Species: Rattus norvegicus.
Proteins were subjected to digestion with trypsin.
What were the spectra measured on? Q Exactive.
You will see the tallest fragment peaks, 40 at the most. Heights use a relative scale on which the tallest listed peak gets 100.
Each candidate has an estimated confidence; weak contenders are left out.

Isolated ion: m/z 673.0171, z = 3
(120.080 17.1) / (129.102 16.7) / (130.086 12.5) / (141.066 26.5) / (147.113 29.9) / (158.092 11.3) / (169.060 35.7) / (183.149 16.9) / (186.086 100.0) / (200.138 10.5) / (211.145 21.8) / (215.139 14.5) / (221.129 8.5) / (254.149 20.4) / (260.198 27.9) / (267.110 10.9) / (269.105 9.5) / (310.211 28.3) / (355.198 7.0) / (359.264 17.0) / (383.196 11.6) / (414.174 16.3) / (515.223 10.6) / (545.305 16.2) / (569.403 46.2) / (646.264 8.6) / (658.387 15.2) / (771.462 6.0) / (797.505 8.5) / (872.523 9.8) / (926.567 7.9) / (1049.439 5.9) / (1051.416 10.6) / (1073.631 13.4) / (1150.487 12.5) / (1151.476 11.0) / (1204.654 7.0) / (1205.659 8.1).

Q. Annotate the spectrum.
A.
| m/z | ion |
|---|---|
| 147.113 | y1 |
| 260.198 | y2 |
| 359.264 | y3 |
| 569.403 | y5 |
| 797.505 | y7 |
| 926.567 | y8 |
| 1073.631 | y9 |
| 1204.654 | y10 |
| 186.086 | b2 |
| 129.102 | y1-H2O |
| 130.086 | y1-NH3 |
| 169.060 | b2-NH3 |
| 383.196 | b4-NH3 |
| 158.092 | a2 |
| 183.149 | int PI-CO |
| 211.145 | int PI |
| 215.139 | int IT |
| 267.110 | int EH |
| 269.105 | int HM |
| 310.211 | int VPI |
| 414.174 | int FEH |
| 515.223 | int TFEH |
| 120.080 | imm F |
| 1205.659 | y10 isotope |

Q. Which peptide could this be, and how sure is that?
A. ANITFEHMFEEVPIVIK - 99%

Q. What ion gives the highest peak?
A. mz=186.086; ion=b2; description=the first 2 residues (AN), charge 1+